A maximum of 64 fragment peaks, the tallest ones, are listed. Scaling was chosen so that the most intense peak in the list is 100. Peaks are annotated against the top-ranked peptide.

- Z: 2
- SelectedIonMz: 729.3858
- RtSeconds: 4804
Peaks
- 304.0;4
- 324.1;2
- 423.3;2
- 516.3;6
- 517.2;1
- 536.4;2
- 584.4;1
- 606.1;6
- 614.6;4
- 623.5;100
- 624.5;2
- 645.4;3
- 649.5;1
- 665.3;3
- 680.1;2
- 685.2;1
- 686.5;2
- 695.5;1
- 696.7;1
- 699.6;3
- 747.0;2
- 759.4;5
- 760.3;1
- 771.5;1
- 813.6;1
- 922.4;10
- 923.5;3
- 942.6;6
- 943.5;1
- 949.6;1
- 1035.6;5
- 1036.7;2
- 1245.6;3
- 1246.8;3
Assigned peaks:
304.0,y2
516.3,y4
645.4,y5
759.4,y6
922.4,y7
1035.6,y8
1245.6,y10
623.5,y10++
680.1,y11++
699.6,b6
813.6,b7
942.6,b8
517.2,y4 13C
760.3,y6 13C
923.5,y7 13C
943.5,b8 13C
1036.7,y8 13C
Possible identities: {"VIPLIYNEPDER": "high, 99%"}
Elemental formula: C66H104N16O21 | Monoisotopic mass: 1456.7562 Da | Error: +0.6 ppm | Bond coverage: 8 of 11 | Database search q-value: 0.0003 | Observed mass: 1456.757 Da | Stretches of unproven order: P3-L4, P9-D10, E11-R12

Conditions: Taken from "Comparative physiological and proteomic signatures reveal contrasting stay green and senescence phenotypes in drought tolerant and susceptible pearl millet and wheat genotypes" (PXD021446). The study covers Triticum aestivum and [Pennisetum] glaucum subsp. monodii. The sample: extract: total protein, SDS-PAGE pre-fractionated, in-gel tryptic digest. Peptides were produced with trypsin as the protease. Spectra were recorded on LTQ Orbitrap Elite using CID fragmentation. Low-resolution MS/MS; allow 0.5 m/z on fragment masses.